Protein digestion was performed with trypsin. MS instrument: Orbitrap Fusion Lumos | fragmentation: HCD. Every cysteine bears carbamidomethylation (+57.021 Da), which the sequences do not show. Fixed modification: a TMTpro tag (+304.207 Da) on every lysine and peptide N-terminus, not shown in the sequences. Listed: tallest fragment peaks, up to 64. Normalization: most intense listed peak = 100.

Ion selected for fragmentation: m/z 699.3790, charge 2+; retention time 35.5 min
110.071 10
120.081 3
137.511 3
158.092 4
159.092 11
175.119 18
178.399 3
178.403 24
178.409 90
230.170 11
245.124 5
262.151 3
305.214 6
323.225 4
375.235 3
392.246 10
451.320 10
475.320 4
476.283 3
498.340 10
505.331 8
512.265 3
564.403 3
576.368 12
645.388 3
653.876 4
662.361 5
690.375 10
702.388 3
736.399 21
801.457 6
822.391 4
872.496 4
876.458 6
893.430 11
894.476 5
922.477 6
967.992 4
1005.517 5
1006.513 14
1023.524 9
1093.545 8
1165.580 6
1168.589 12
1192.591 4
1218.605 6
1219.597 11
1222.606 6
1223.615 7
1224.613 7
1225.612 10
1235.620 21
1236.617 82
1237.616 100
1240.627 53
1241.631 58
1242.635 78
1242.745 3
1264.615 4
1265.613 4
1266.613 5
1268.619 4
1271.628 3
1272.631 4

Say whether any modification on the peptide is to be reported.
None to report.

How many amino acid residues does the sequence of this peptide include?
Its length is 9 residues.

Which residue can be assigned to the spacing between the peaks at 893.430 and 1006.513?
gap=113.083; residue=leucine or isoleucine (L/I); residue mass=113.084

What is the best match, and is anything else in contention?
- SIACWTLSR 0.99

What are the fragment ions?
- 175.119: y(1)
- 262.151: y(2)
- 375.235: y(3)
- 476.283: y(4)
- 662.361: y(5)
- 822.391: y(6)
- 893.430: y(7)
- 1006.513: y(8)
- 392.246: b(1)
- 505.331: b(2)
- 576.368: b(3)
- 736.399: b(4)
- 922.477: b(5)
- 1023.524: b(6)
- 158.092: y(1)-NH3
- 245.124: y(2)-NH3
- 1005.517: b(6)-H2O
- 690.375: precursor-H2O 2+
- 159.092: imm(W)
- 305.214: intact tag